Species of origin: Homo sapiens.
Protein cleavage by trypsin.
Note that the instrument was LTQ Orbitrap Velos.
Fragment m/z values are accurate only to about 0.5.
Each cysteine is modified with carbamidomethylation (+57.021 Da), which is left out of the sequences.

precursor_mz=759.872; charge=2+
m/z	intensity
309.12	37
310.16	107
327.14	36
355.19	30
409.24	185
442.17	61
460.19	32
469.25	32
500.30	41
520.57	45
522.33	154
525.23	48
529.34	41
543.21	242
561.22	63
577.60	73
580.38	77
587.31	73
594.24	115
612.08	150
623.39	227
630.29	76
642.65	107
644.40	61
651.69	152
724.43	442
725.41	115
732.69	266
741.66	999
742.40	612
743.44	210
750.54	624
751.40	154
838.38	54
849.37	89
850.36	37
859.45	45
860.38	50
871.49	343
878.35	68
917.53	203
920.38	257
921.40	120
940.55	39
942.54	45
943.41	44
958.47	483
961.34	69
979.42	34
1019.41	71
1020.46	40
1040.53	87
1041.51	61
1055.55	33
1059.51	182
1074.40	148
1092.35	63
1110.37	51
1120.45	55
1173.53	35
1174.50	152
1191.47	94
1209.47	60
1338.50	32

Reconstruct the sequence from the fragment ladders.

Precursor neutral mass is 1517.729 Da (m/z 759.872, charge state 2+).

y ladder from the C-terminus, baseline water + proton = 19.018:
y2 310.16: +291.14 = a gap that fits C(+57.02) + M, or K/Q + Y (order open)
y3 409.24: +99.08 = V
y4 522.33: +113.09 = L/I
y5 623.39: +101.06 = T
y6 724.43: +101.04 = T
y7 871.49: +147.06 = F
y8 958.47: +86.98 = S
y9 1059.51: +101.04 = T
y10 1174.50: +114.99 = D
Last y -> MH+ (whole peptide): 344.24 = unidentified residues

b ladder, read from the N-terminal end, beginning with a proton (1.007):
b? 460.19: +459.18 = unidentified residues
b? 561.22: +101.03 = T
b? 1110.37: +549.15 = unidentified residues
b? 1209.47: +99.10 = V
b? 1338.50: +129.03 = E
Between the last b ion and the whole peptide (MH+ - H2O): 162.23 = unidentified residues

Partial sequence: {344.24}DTSFTTLVE{162.23}. L stands for leucine or isoleucine, which have the same mass.

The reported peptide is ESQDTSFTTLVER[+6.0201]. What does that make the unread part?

Gap 344.24 -> ESQ (344.133)
Gap 162.23 -> R[+6.0201] (162.121)
Whole peptide: calculated 1517.730 Da, measured 1517.729.

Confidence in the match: confident
What each peak is: 750.54 = precursor-18^2+, 958.47 = y8, 724.43 = y6, 871.49 = y7, 543.21 = b5-18, 623.39 = y5, 409.24 = y3, 1059.51 = y9, 522.33 = y4, 1174.50 = y10, 651.69 = y11^2+, 725.41 = y6 M+1, 310.16 = y2, 1191.47 = b11-18, 630.29 = b6-18, 878.35 = b8-18, 561.22 = b5, 442.17 = b4-18, 1209.47 = b11, 1110.37 = b10, 940.55 = y8-18, 327.14 = b3-18, 979.42 = b9-18, 460.19 = b4, 1338.50 = b12